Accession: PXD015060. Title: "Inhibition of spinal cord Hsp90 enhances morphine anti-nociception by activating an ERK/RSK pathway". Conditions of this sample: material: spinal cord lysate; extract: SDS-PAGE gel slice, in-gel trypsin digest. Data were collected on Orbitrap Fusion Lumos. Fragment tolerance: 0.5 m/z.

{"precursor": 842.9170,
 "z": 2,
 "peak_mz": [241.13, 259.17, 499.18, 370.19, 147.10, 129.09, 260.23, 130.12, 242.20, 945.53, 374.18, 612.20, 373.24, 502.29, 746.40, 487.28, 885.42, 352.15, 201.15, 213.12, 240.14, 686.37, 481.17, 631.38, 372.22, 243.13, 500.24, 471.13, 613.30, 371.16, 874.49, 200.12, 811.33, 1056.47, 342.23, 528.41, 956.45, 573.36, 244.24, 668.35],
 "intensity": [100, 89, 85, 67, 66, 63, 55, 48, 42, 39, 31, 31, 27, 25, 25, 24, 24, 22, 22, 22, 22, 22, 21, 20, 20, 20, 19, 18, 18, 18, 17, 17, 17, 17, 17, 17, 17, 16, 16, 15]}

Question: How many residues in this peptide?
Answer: 14 residues in total.

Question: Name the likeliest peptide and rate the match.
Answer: (-17.03)-QEEELQAKDEELLK (prob. 0.99)

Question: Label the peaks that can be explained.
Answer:
mz,ion
147.10,y1
260.23,y2
373.24,y3
502.29,y4
631.38,y5
746.40,y6
874.49,y7
945.53,y8
241.13,b2
370.19,b3
499.18,b4
612.20,b5
811.33,b7
129.09,y1-H2O
1056.47,y9-NH3
352.15,b3-H2O
481.17,b4-H2O
213.12,a2
342.23,a3
471.13,a4
371.16,b3 iso1
500.24,b4 iso1

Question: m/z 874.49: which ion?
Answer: The peak at m/z 874.49 belongs to y7, i.e. the last 7 residues (KDEELLK), charge 1+.

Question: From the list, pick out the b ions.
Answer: b2, b3, b4, b5 and b7.

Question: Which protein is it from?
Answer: Myosin-10 (Myh10, Q61879), residues 850 to 863.

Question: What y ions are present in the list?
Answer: y1, y2, y3, y4, y5, y6, y7 and y8.